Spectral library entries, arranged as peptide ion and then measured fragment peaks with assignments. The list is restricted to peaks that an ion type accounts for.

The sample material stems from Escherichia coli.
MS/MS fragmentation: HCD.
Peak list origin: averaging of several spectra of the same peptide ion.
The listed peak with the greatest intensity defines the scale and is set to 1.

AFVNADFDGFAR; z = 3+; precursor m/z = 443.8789
120.082  1.00 (Imm-F)
450.249  0.38 (y4)
191.119  0.21 (a2)
219.114  0.21 (b2)
565.275  0.19 (y5)
246.158  0.17 (y2)
175.120  0.15 (y1)
214.120  0.07 (int. VN)
186.089  0.07 (int. NA)
712.345  0.06 (y6)
158.093  0.06 (y1-NH3)
393.228  0.06 (y3)
229.130  0.06 (y2-NH3)
318.183  0.04 (b3)
177.103  0.04 (int. GF-CO)
400.185  0.04 (int. VNAD)
694.334  0.04 (y6-H2O)
432.228  0.04 (b4)
301.116  0.03 (int. NAD)
503.264  0.03 (b5)
285.158  0.03 (int. VNA)
205.099  0.03 (int. GF)
433.224  0.03 (y4-NH3)
186.125  0.03 (int. VN-CO)
618.292  0.03 (b6)
361.189  0.02 (int. FVN)
827.372  0.02 (y7)
Estimated confidence: confident, 99%

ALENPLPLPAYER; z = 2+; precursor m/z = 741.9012
845.451  1.00 (y7)
1055.588  0.50 (y9)
157.133  0.35 (a2)
185.128  0.29 (b2)
635.314  0.23 (y5)
244.093  0.13 (int. EN)
226.082  0.10 (int. EN-H2O)
508.240  0.10 (b5-NH3)
175.119  0.09 (y1)
314.171  0.09 (b3)
958.535  0.08 (y8)
325.187  0.08 (int. NPL)
1169.631  0.08 (y10)
136.076  0.07 (Imm-Y)
428.213  0.07 (b4)
525.266  0.07 (b5)
411.187  0.05 (b4-NH3)
212.103  0.05 (int. NP)
282.181  0.04 (int. LPA)
621.324  0.04 (b6-NH3)
357.176  0.04 (int. LEN)
216.098  0.04 (int. EN-CO)
102.055  0.04 (Imm-E)
618.288  0.04 (y5-NH3)
243.133  0.04 (int. LE)
828.430  0.03 (y7-NH3)
215.139  0.03 (int. LE-CO)
341.145  0.03 (int. ENP)
748.398  0.03 (y6)
638.350  0.03 (b6)
323.135  0.03 (int. ENP-H2O)
169.097  0.03 (int. PA)
1298.673  0.02 (y11)
423.229  0.02 (y7²⁺)
304.161  0.02 (y2)
Estimated confidence: confident, 99%

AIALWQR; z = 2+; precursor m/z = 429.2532
86.097  1.00 (Imm-L/I)
157.134  0.92 (a2)
673.379  0.39 (y5)
175.119  0.22 (y1)
489.257  0.18 (y3)
602.341  0.11 (y4)
256.166  0.10 (b3)
159.092  0.07 (Imm-W)
286.151  0.05 (y2-NH3)
303.178  0.04 (y2)
158.093  0.04 (y1-NH3)
84.045  0.03 (Imm-Q-NH3)
472.231  0.03 (y3-NH3)
315.145  0.02 (int. WQ)
112.087  0.02 (Imm-R-NH3)
101.071  0.02 (Imm-Q)
Estimated confidence: confident, 99%

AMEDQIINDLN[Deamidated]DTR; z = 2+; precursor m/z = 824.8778
276.166  1.00 (y2)
175.119  0.49 (y1)
175.090  0.39 (a2)
391.194  0.31 (y3)
961.456  0.28 (y8)
619.303  0.27 (y5)
203.084  0.22 (b2)
506.217  0.19 (y4)
848.371  0.16 (y7)
158.092  0.15 (y1-NH3)
1074.542  0.11 (y9)
376.117  0.10 (int. MED)
1143.540  0.09 (b10)
734.333  0.07 (y6)
Estimated confidence: confident, 99%